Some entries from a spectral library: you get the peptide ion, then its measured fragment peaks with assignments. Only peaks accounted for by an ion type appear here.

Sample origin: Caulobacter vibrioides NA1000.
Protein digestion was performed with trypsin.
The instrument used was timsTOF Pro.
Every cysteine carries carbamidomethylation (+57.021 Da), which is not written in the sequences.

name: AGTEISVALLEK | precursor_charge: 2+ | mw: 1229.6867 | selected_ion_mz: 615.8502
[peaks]
230.111 | 33 b3
276.153 | 45 y2
288.120 | 30 int(GTE)
331.163 | 42 a4
341.147 | 285 b4-H2O
359.153 | 194 b4
371.227 | 47 y3-H2O
389.241 | 101 y3
454.229 | 133 b5-H2O
472.246 | 32 b5
484.315 | 62 y4-H2O
502.323 | 106 y4
541.260 | 76 b6-H2O
559.278 | 37 b6
571.327 | 124 y11-H2O^2
573.362 | 235 y5
640.327 | 44 b7-H2O
672.428 | 262 y6
741.449 | 37 y7-H2O
759.461 | 999 y7
872.548 | 517 y8
1001.591 | 164 y9
1084.623 | 188 y10-H2O
1102.643 | 35 y10
$$$$
How sure: 0.99

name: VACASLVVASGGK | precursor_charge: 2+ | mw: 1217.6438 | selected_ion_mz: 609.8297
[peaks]
319.108 | 95 int(CAS)
331.144 | 254 b3
348.192 | 171 y4
402.182 | 107 b4
419.224 | 179 y5
518.291 | 797 y6
524.777 | 108 y11^2
525.281 | 122 y11^2 M+1
551.294 | 72 y12-H2O^2
560.296 | 76 y12^2
617.358 | 335 y7
730.444 | 227 y8
817.469 | 999 y9
888.512 | 660 y10
1048.552 | 292 y11
$$$$
How sure: 0.99

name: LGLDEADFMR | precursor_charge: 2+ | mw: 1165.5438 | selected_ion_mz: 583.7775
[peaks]
498.731 | 556 y8^2
499.230 | 674 y8^2 M+1
568.259 | 398 y4
574.776 | 294 precursor-H2O^2
883.369 | 664 y7
1053.467 | 457 y9
1166.554 | 999 precursor
$$$$
How sure: 0.99

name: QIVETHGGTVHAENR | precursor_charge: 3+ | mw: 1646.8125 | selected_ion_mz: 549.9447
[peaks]
272.135 | 134 y2-NH3
289.163 | 103 y2
313.655 | 126 y5^2
323.205 | 69 b3-H2O
418.205 | 132 y3
452.247 | 77 b4-H2O
489.238 | 457 y4
539.267 | 153 y10^2
606.805 | 124 b12-H2O^2
626.297 | 443 y5
654.308 | 245 y12^2
694.833 | 225 y13-H2O^2
883.452 | 94 y8
940.456 | 601 y9
1141.555 | 175 b11-H2O
1178.565 | 618 y11
1289.604 | 201 y12-H2O
1406.676 | 999 y13
$$$$
How sure: 0.99

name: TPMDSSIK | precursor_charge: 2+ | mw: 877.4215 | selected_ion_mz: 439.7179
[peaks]
260.195 | 54 y2
347.229 | 44 y3
427.163 | 44 b4-H2O
431.161 | 160 int(PMDS)
434.261 | 100 y4
549.282 | 176 y5
662.317 | 62 y6-H2O
680.333 | 742 y6
777.375 | 999 y7
$$$$
How sure: 0.99